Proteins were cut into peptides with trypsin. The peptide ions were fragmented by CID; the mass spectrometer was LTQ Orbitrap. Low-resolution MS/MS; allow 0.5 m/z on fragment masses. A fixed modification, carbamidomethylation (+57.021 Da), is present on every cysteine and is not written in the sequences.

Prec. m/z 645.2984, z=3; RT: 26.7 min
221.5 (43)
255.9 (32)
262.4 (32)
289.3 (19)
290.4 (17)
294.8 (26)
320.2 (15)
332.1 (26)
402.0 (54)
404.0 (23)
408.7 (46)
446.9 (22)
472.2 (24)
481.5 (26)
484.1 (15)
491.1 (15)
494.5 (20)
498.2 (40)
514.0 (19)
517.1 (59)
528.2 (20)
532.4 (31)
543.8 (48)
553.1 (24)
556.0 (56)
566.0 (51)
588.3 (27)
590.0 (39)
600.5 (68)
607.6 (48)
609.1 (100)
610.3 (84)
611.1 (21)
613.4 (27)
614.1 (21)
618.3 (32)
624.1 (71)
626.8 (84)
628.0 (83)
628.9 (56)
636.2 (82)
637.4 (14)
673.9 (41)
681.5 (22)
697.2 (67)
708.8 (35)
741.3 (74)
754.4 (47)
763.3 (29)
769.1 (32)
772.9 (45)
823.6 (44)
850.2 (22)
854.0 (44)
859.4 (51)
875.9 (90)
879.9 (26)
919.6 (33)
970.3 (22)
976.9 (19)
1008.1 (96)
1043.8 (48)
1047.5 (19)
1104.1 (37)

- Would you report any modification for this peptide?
  Nope.

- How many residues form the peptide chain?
  17 residues long.

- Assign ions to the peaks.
  y2 +NR (289.3) | y3 +D (404.0) | y4 +I (517.1) | y5 +A (588.3) | y5 2+ (294.8) | b9 (1047.5) | b11 2+ +AV (609.1) | b12 2+ +E (673.9) | b15 2+ +AID (823.6)

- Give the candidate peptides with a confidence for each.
  AICFSSHDEAVEAIDNR (secure)

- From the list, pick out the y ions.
  y2, y3, y4 and y5.

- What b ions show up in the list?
  b9, b11, b12 and b15.